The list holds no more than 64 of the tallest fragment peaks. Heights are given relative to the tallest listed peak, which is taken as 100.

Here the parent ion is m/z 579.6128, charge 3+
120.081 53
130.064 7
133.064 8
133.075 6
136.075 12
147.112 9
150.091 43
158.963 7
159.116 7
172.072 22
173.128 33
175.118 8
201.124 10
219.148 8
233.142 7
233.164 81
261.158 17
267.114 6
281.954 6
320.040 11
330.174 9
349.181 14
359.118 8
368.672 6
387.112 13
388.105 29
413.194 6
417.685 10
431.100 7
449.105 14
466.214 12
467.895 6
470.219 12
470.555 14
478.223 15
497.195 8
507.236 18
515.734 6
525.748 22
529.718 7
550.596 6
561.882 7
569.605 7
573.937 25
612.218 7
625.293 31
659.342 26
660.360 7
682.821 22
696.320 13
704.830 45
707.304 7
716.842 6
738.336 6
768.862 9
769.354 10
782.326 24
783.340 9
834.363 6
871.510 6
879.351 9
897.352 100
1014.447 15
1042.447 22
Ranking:
1. SLQPEIQPFPQTASR with a calcium ion in place of two protons (+37.947 Da) (unlocalised)	40%
2. something else	60%
Assignments: 120.081 Imm-F | 173.128 a2 | 175.118 y1 | 201.124 b2 | 330.174 y6^2 | 470.219 y12^3 | 470.555 y12^3 13C | 573.937 p-NH3^3 | 659.342 y6 | 696.320 y12-NH3^2 | 704.830 y12^2 | 768.862 y13^2 | 834.363 b7

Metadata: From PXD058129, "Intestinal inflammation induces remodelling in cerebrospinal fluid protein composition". The sample originates from Mus musculus. Protease used: trypsin. Mass spectrometer used: Q Exactive.